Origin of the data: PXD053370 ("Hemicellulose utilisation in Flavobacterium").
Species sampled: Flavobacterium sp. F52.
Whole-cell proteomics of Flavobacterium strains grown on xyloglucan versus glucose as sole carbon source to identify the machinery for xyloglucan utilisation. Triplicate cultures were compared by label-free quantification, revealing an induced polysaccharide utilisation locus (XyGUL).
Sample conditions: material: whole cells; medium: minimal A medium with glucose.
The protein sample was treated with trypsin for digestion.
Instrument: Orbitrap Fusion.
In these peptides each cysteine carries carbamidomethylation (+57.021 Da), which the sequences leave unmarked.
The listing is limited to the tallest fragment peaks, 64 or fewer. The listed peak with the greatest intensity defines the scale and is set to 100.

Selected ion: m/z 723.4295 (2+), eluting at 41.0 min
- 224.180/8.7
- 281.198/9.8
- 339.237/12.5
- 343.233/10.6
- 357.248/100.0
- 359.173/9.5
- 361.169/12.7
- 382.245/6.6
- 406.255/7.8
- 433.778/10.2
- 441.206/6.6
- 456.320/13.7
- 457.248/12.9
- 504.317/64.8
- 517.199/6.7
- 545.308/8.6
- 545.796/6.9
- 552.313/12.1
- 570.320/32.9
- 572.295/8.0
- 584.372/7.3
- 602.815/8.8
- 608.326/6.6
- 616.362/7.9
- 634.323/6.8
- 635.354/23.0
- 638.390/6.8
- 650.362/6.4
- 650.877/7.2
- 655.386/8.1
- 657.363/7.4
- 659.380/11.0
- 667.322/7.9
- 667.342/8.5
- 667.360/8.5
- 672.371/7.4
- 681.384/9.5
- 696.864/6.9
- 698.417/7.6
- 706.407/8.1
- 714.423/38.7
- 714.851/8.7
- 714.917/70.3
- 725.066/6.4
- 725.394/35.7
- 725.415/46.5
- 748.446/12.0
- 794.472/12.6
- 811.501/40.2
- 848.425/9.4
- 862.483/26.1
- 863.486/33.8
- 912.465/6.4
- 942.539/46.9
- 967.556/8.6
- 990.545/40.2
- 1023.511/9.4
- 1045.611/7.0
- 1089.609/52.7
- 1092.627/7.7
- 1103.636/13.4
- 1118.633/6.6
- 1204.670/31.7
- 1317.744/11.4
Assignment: KLTLQNLMFPLK 0.90; alternatively KLTLQNIMFPLK 0.05
Mods: none
Elemental formula: C68H116N16O16S
Error: -2.2 ppm
Explained intensity: 63%
Neutral mass: 1444.844 Da
Explained peaks, assuming the first: 339.237 [y3-H2O] | 343.233 [b3] | 357.248 [y3] | 359.173 [internal-NLM] | 406.255 [b7^2] | 456.320 [b4] | 504.317 [y4] | 545.308 [b9^2] | 552.313 [y9^2] | 584.372 [b5] | 635.354 [y5] | 650.877 [y11-NH3^2] | 659.380 [y11^2] | 681.384 [b6-NH3] | 698.417 [b6] | 714.423 [p-H2O^2] | 714.917 [p-NH3^2] | 748.446 [y6] | 794.472 [b7-NH3] | 811.501 [b7] | 862.483 [y7] | 942.539 [b8] | 990.545 [y8] | 1089.609 [b9] | 1103.636 [y9] | 1204.670 [y10] | 1317.744 [y11]